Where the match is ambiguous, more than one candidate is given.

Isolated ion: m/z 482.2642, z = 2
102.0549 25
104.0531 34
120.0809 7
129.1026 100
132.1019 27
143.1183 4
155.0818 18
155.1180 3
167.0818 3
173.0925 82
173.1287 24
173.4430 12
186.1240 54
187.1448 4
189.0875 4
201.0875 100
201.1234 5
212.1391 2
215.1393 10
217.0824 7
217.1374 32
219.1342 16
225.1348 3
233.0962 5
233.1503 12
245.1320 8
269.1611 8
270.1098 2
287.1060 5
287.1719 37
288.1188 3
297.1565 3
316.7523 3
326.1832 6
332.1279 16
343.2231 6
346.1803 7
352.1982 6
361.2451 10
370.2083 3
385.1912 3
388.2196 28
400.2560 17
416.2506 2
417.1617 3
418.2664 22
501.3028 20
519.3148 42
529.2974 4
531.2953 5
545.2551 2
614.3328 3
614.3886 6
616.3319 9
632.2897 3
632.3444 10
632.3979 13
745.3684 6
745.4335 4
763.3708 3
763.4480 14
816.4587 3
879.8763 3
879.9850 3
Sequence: AEMITGKTL (prob. 50%); alternatively AEMLTGKTL (prob. 50%)
These differ only by I and L, which have the same mass.
Peak identities (top candidate): 132.1019 = y1, 233.1503 = y2, 361.2451 = y3, 418.2664 = y4, 519.3148 = y5, 632.3979 = y6, 201.0875 = b2, 332.1279 = b3, 215.1393 = y2-H2O, 400.2560 = y4-H2O, 201.1234 = y4-NH3++, 501.3028 = y5-H2O, 614.3886 = y6-H2O, 745.4335 = y7-H2O, 173.0925 = a2, 186.1240 = internal GK, 217.1374 = internal MI-CO, 245.1320 = internal MI, 269.1611 = internal TGK-H2O, 287.1719 = internal TGK, 346.1803 = internal MIT, 388.2196 = internal TGKT, 102.0549 = imm E, 104.0531 = imm M

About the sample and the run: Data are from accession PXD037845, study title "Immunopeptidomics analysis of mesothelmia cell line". The biological source of the sample is Homo sapiens. No protease was used to prepare these peptides. The instrument used was Orbitrap Fusion.